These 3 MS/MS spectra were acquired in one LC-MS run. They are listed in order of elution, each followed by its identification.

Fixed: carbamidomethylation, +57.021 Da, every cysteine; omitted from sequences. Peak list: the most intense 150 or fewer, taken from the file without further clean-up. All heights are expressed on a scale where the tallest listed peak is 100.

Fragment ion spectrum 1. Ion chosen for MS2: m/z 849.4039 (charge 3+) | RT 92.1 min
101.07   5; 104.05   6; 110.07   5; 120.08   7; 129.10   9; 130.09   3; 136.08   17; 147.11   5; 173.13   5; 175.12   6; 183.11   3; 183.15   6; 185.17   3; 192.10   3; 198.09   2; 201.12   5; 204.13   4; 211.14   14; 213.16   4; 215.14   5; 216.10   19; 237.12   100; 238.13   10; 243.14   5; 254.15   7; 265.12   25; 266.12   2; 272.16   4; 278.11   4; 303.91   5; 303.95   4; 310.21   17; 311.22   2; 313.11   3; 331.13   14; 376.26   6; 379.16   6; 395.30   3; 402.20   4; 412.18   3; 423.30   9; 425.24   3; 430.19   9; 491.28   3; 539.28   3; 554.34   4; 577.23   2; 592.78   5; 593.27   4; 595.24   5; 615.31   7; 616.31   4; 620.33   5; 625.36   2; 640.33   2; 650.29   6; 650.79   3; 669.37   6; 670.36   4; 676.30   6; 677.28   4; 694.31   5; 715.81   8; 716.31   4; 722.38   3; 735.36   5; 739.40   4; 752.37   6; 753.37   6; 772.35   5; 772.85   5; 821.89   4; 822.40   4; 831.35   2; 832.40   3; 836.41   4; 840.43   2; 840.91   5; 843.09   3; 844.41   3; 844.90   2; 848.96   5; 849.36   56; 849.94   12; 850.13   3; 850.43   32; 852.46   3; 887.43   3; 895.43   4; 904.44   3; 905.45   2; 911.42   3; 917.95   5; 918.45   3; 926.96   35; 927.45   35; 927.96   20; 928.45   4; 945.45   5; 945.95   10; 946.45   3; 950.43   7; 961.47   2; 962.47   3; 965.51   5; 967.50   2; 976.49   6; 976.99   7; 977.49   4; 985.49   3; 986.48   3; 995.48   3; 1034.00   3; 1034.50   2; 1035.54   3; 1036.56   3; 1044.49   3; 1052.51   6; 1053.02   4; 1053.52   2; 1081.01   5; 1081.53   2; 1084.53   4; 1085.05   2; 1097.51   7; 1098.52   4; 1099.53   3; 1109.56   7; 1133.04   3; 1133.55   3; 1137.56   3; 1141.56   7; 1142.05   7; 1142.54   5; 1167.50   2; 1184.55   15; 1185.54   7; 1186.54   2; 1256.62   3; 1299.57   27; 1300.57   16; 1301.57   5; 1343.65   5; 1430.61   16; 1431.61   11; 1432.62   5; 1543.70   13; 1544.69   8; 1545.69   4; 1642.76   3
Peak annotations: 147.11 = y1 +K, 376.26 = y3 +TK, 491.28 = y4 +D, 620.33 = y5 +E, 735.36 = y6 +D, 836.41 = y7 +T, 950.43 = y8 +N, 1097.51 = y9 +F, 1184.55 = y10 +S, 592.78 = y10++, 1299.57 = y11 +N(+0.98), 650.29 = y11++, 1430.61 = y12 +M, 715.81 = y12++, 1543.70 = y13 +L, 772.35 = y13++, 1642.76 = y14 +V, 821.89 = y14++, 926.96 = y16++ +PL, 976.49 = y17++ +V, 1034.00 = y18++ +D, 1084.53 = y19++ +T, 1141.56 = y20++ +N, 265.12 = b2 +TY, 379.16 = b3 +N, 595.24 = b5 +TD, 694.31 = b6 +V, 904.44 = b8 +PL, 129.10 = y1-H2O, 130.09 = y1-NH3, 1167.50 = y10-NH3, 917.95 = y16-H2O++, 967.50 = y17-H2O++, 1133.04 = y20-NH3++, 577.23 = b5-H2O, 676.30 = b6-H2O, 677.28 = b6-NH3, 887.43 = b8-NH3, 985.49 = b9-H2O, 986.48 = b9-NH3, 237.12 = a2, 183.15 = internal PL-CO, 185.17 = internal LV-CO, 198.09 = internal NT-H2O, 211.14 = internal PL, 213.16 = internal LV, 216.10 = internal NT, 278.11 = internal YN, 310.21 = internal VPL, 313.11 = internal NTD-H2O, 331.13 = internal NTD, 423.30 = internal PLVL, 425.24 = internal DVPL, 430.19 = internal NTDV, 554.34 = internal PLVLM, 669.37 = internal PLVLMN(+0.98), 104.05 = immonium M, 120.08 = immonium F, 136.08 = immonium Y, 238.13 = a2 isotope, 266.12 = b2 isotope, 311.22 = internal VPL isotope, 593.27 = y10++ isotope, 650.79 = y11++ isotope, 670.36 = internal PLVLMN(+0.98) isotope, 716.31 = y12++ isotope, 772.85 = y13++ isotope, 822.40 = y14++ isotope, 918.45 = y16-H2O++ isotope, 927.45 = y16++ isotope, 927.96 = y16++ 2nd isotope, 928.45 = y16++ 3rd isotope, 976.99 = y17++ isotope, 977.49 = y17++ 2nd isotope, 1034.50 = y18++ isotope, 1098.52 = y9 isotope, 1099.53 = y9 2nd isotope, 1133.55 = y20-NH3++ isotope, 1300.57 = y11 isotope, 1301.57 = y11 2nd isotope, 1431.61 = y12 isotope, 1432.62 = y12 2nd isotope
Potential peptides:
1. TYNTDVPLVLMN(+0.98)SFNTDEDTKK, almost certain
Mods: deamidation on N12 | Precursor mass error: +0.2 ppm | Matched intensity: 65% | Protein: UTP--glucose-1-phosphate uridylyltransferase (Ugp2, Q91ZJ5)

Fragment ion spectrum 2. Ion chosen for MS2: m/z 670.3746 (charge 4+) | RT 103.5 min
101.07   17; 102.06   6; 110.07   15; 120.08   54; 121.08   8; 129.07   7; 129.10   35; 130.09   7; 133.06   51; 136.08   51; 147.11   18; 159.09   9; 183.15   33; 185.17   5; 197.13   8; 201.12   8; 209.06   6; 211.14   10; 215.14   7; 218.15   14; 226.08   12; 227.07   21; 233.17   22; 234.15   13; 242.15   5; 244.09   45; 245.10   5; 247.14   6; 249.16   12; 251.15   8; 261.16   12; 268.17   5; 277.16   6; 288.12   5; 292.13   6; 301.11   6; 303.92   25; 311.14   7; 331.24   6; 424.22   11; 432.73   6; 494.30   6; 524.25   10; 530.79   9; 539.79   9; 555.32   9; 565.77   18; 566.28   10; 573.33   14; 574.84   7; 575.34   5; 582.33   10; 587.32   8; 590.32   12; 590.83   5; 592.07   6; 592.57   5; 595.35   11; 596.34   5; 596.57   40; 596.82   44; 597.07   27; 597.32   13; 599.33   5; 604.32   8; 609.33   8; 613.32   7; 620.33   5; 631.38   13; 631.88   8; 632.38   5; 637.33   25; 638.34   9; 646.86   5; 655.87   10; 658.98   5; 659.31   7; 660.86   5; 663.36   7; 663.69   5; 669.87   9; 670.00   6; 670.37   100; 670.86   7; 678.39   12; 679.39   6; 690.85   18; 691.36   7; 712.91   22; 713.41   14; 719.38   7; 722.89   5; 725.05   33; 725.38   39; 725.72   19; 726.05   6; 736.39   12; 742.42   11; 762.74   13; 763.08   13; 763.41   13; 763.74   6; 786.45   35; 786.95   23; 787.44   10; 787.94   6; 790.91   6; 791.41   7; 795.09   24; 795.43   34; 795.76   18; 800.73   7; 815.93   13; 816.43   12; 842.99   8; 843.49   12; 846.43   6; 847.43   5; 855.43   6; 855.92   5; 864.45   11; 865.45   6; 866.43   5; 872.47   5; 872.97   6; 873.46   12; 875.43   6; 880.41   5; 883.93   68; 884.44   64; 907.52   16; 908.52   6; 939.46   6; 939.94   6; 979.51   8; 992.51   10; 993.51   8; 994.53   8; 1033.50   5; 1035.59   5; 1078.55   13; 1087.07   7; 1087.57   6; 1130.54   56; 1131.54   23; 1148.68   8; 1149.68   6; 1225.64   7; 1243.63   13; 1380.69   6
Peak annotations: 147.11 = y1 +K, 218.15 = y2 +A, 331.24 = y3 +L, 494.30 = y4 +Y, 678.39 = y6 +PS, 907.52 = y8 +TK, 1035.59 = y9 +Q, 1148.68 = y10 +L, 574.84 = y10++, 631.38 = y11++ +L, 712.91 = y12++ +Y, 786.45 = y13++ +F, 842.99 = y14++ +L, 573.33 = b5, 736.39 = b6 +Y, 864.45 = b7 +Q, 432.73 = b7++, 992.51 = b8 +Q, 129.10 = y1-H2O, 130.09 = y1-NH3, 201.12 = y2-NH3, 555.32 = b5-H2O, 424.22 = internal LFY, 101.07 = immonium Q, 102.06 = immonium E, 120.08 = immonium F, 136.08 = immonium Y, 121.08 = immonium F isotope, 575.34 = y10++ isotope, 631.88 = y11++ isotope, 632.38 = y11++ 2nd isotope, 679.39 = y6 isotope, 713.41 = y12++ isotope, 786.95 = y13++ isotope, 843.49 = y14++ isotope, 865.45 = b7 isotope, 908.52 = y8 isotope, 993.51 = b8 isotope, 1149.68 = y10 isotope
Potential peptides:
1. KTLETYQQLFYLLQTKPSYLAK isolated at M+2, almost certain
Mods: none | Matched intensity: 26% | Protein: Ras GTPase-activating-like protein IQGAP2 (Iqgap2, Q3UQ44)

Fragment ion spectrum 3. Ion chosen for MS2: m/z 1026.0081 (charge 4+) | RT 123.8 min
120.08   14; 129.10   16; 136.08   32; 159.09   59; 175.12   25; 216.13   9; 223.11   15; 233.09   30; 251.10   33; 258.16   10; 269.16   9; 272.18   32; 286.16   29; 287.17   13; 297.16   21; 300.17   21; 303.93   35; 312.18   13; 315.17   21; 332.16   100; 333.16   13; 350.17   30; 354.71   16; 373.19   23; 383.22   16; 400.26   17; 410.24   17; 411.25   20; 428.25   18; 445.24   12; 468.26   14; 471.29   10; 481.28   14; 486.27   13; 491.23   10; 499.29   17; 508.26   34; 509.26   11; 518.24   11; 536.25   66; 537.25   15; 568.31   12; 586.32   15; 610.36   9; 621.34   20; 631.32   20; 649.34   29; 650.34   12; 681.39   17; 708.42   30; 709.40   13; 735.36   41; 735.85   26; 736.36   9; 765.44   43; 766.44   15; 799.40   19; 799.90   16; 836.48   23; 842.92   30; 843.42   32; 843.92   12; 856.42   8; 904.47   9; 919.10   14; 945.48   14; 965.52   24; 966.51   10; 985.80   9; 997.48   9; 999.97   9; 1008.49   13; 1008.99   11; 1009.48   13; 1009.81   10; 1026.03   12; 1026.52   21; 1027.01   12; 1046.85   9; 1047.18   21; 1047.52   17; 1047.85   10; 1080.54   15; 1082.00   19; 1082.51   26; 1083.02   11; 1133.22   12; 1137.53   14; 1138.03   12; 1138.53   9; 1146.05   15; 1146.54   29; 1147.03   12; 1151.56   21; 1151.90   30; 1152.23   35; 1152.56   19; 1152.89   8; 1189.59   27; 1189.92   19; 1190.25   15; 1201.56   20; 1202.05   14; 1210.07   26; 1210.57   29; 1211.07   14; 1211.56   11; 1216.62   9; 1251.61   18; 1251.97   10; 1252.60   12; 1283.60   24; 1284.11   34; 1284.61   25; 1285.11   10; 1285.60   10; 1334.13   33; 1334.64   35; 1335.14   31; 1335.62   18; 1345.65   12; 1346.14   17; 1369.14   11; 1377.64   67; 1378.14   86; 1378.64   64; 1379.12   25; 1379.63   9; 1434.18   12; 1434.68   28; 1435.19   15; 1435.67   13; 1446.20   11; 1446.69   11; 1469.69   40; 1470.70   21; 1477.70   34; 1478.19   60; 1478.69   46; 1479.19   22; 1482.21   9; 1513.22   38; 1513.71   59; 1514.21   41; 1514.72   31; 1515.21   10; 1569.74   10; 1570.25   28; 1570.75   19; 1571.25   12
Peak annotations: 175.12 = y1 +R, 312.18 = y2 +H, 411.25 = y3 +V, 708.42 = y6 +PSI, 354.71 = y6++, 765.44 = y7 +G, 383.22 = y7++, 836.48 = y8 +A, 965.52 = y9 +E, 1080.54 = y10 +D, 1469.69 = y13 +PEY, 735.36 = y13++, 799.40 = y14++ +K, 842.92 = y15++ +S, 1008.49 = y17++ +W(+31.99)I, 1082.00 = y18++ +M(+15.99), 1146.05 = y19++ +Q, 1210.07 = y20++ +Q, 1283.60 = y21++ +F, 1334.13 = y22++ +T, 1377.64 = y23++ +S, 1434.18 = y24++ +L, 1477.70 = y25++ +S, 1513.22 = y26++ +A, 1569.74 = y27++ +L, 1046.85 = y27+++, 1151.56 = y31+++, 251.10 = b2 +YS, 350.17 = b3 +V, 536.25 = b4 +W, 649.34 = b5 +I, 999.97 = y17-NH3++, 1137.53 = y19-NH3++, 1201.56 = y20-NH3++, 1251.61 = y21-CH4SO++, 1345.65 = y23-CH4SO++, 1369.14 = y23-NH3++, 233.09 = b2-H2O, 332.16 = b3-H2O, 518.24 = b4-H2O, 631.32 = b5-H2O, 945.48 = b9-H2O, 1216.62 = b12-H2O, 223.11 = a2, 508.26 = a4, 621.34 = a5, 216.13 = internal SK, 258.16 = internal VW-CO, 272.18 = internal WI-CO, 286.16 = internal VW, 300.17 = internal WI, 315.17 = internal IGGS, 373.19 = internal SVW, 486.27 = internal SVWI, 120.08 = immonium F, 136.08 = immonium Y, 159.09 = immonium W, 333.16 = b3-H2O isotope, 509.26 = a4 isotope, 537.25 = b4 isotope, 650.34 = b5 isotope, 735.85 = y13++ isotope, 736.36 = y13++ 2nd isotope, 766.44 = y7 isotope, 799.90 = y14++ isotope, 843.42 = y15++ isotope, 843.92 = y15++ 2nd isotope, 966.51 = y9 isotope, 1008.99 = y17++ isotope, 1047.18 = y27+++ isotope, 1047.52 = y27+++ 2nd isotope, 1047.85 = y27+++ 3rd isotope, 1082.51 = y18++ isotope, 1083.02 = y18++ 2nd isotope, 1138.03 = y19-NH3++ isotope, 1138.53 = y19-NH3++ 2nd isotope, 1146.54 = y19++ isotope, 1151.90 = y31+++ isotope, 1152.23 = y31+++ 2nd isotope, 1152.56 = y31+++ 3rd isotope, 1202.05 = y20-NH3++ isotope, 1210.57 = y20++ isotope, 1211.07 = y20++ 2nd isotope, 1284.11 = y21++ isotope, 1284.61 = y21++ 2nd isotope, 1285.11 = y21++ 3rd isotope, 1334.64 = y22++ isotope, 1335.14 = y22++ 2nd isotope, 1378.14 = y23++ isotope, 1378.64 = y23++ 2nd isotope, 1434.68 = y24++ isotope, 1470.70 = y13 isotope, 1478.19 = y25++ isotope, 1478.69 = y25++ 2nd isotope, 1479.19 = y25++ 3rd isotope, 1513.71 = y26++ isotope, 1514.21 = y26++ 2nd isotope, 1514.72 = y26++ 3rd isotope, 1570.25 = y27++ isotope, 1570.75 = y27++ 2nd isotope, 1571.25 = y27++ 3rd isotope
Potential peptides:
1. YSVWIGGSILASLSTFQQM(+15.99)W(+31.99)ISKPEYDEAGPSIVHR, highly likely
Mods: oxidation on M19 and dioxidation on W20 | Precursor mass error: +1.1 ppm | Matched intensity: 79% | Protein: Actin, gamma-enteric smooth muscle (Actg2, P63268)

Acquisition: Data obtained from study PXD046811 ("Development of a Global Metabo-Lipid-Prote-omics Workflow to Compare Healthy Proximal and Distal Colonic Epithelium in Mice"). The sample originates from Mus musculus. Proximal and distal colonic epithelium of healthy wild-type mice were compared using a combined metabolomics, lipidomics and proteomics workflow. Each colon region was sampled from four mice in three biopsies each. The proteomics data are label-free. MTBE/MeOH/NH4Cl extraction; protein pellet lysed in urea, reduced, alkylated, trypsin digested, C18 desalted; nanoLC Q Exactive HF-X, DDA, positive mode. Sample details: genotype: wild type; health: healthy. Enzyme used for proteolysis: trypsin. Acquired on Q Exactive HF-X with HCD.